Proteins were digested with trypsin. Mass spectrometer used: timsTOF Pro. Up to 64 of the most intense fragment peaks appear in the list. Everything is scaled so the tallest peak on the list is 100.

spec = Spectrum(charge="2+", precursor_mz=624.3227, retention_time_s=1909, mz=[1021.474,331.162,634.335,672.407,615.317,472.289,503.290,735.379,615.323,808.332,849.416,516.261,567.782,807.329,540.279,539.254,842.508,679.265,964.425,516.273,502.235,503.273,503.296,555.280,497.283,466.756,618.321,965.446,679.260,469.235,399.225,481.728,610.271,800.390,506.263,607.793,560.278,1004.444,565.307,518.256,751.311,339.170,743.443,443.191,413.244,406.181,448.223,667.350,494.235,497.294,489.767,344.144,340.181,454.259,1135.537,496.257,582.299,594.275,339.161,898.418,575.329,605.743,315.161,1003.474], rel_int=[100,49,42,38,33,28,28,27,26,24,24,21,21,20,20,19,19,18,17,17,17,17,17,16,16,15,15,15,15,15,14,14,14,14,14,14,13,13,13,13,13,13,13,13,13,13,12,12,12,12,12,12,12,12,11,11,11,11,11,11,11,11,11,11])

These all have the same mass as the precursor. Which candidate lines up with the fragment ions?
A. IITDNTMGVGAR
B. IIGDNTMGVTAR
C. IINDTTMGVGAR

B, which is IIGDNTMGVTAR. b and y ions matched: 2 for A, 7 for B and 2 for C.

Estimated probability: 99%
Annotated peaks:
503.30  y5
634.34  y6
735.38  y7
849.42  y8
1021.47  y10
567.78  y11(2+)
399.23  b4
1003.47  y10-H2O
1004.44  y10-NH3
502.24  y10-H2O(2+)
615.32  parent-H2O(2+)